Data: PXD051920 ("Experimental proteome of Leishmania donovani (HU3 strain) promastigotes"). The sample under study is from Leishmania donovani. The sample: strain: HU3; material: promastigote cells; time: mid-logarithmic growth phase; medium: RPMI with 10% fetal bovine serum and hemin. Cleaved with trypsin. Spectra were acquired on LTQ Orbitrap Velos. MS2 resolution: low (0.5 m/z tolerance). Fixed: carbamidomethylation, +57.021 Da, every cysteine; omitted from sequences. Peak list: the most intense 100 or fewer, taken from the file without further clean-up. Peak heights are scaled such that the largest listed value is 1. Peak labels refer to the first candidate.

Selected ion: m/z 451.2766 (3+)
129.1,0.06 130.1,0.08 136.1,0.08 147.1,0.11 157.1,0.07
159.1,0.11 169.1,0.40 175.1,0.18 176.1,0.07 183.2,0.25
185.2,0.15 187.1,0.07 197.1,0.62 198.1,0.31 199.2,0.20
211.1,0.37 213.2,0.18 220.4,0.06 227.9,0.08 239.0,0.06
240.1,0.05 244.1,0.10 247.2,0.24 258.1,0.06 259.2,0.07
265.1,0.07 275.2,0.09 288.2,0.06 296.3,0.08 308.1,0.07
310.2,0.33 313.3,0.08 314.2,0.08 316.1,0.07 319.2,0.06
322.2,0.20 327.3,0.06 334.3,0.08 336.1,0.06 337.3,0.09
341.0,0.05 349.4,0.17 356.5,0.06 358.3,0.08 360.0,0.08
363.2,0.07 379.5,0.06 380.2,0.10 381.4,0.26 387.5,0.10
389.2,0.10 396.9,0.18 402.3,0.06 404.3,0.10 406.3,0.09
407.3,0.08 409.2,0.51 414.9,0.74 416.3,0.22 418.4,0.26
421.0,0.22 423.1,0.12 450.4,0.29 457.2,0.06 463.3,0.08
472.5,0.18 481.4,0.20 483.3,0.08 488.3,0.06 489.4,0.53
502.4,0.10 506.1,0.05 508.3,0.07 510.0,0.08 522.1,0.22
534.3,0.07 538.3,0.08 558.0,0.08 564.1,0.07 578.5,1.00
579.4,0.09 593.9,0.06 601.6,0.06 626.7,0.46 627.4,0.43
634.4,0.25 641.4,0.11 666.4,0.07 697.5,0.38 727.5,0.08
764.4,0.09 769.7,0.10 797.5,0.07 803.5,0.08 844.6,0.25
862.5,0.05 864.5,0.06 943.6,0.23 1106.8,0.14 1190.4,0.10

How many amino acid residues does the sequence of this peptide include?
Its length is 13 residues.

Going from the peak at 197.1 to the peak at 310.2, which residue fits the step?
gap=113.1; residue=leucine or isoleucine (L/I); residue mass=113.1

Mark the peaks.
147.1 y1 +K, 489.4 y5, 697.5 y7 +AH, 349.4 y7++, 844.6 y8 +F, 943.6 y9 +V, 472.5 y9++, 522.1 y10++ +V, 578.5 y11++ +L, 197.1 b2 +VP, 310.2 b3 +L, 409.2 b4 +V, 508.3 b5 +V, 130.1 y1-NH3, 313.3 y3-H2O, 502.4 b10-H2O++, 169.1 a2, 381.4 a4, 626.7 y12++ or y6

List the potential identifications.
VPLVVFAHGTALK
Confidence: 0.99
Close rivals: none in contention

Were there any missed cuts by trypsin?
No missed cleavages.